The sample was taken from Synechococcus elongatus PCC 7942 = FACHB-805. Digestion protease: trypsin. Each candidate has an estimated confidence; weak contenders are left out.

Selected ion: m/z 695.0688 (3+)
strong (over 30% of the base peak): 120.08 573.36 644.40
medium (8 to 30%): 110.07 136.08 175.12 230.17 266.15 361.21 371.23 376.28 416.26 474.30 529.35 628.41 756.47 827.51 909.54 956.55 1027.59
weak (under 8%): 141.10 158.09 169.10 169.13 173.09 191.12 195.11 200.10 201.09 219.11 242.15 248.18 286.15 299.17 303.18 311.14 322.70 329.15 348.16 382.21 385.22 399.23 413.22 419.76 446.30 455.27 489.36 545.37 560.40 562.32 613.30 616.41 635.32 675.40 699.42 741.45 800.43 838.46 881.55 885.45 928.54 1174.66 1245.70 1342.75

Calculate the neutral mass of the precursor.
2082.185 Da, obtained as 3 × (m/z − 1.00728).

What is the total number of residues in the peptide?
17 residues long.

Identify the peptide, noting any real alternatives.
- (tmt)-MLVAPPAFAEAQVLLQR [secure]

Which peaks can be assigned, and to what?
m/z 175.12: y1
m/z 303.18: y2
m/z 416.26: y3
m/z 529.35: y4
m/z 628.41: y5
m/z 756.47: y6
m/z 827.51: y7
m/z 956.55: y8
m/z 1027.59: y9
m/z 1174.66: y10
m/z 1245.70: y11
m/z 1342.75: y12
m/z 361.21: b1
m/z 474.30: b2
m/z 573.36: b3
m/z 644.40: b4
m/z 741.45: b5
m/z 909.54: b7
m/z 158.09: y1-NH3
m/z 286.15: y2-NH3
m/z 399.23: y3-NH3
m/z 446.30: a2
m/z 545.37: a3
m/z 616.41: a4
m/z 881.55: a7
m/z 141.10: int(AP-CO)
m/z 169.10: int(AP)
m/z 173.09: int(AE-CO)
m/z 191.12: int(AF-CO)
m/z 195.11: int(PP)
m/z 200.10: int(AQ)
m/z 201.09: int(AE)
m/z 219.11: int(AF)
m/z 242.15: int(LQ)
m/z 266.15: int(APP)
m/z 299.17: int(AQV)
m/z 311.14: int(EAQ-H2O)
m/z 329.15: int(EAQ)
m/z 348.16: int(FAE)
m/z 413.22: int(PPAF)
m/z 613.30: int(PPAFAE)
m/z 120.08: imm F
m/z 230.17: cleaved tag

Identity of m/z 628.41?
The ion observed at m/z 628.41 is y5. It represents the last 5 residues (VLLQR), charge 1+.

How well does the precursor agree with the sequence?
theoretical_mz=695.0694; error=-0.8 ppm.

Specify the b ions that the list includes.
b1, b2, b3, b4, b5 and b7.

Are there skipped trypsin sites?
No missed cleavages.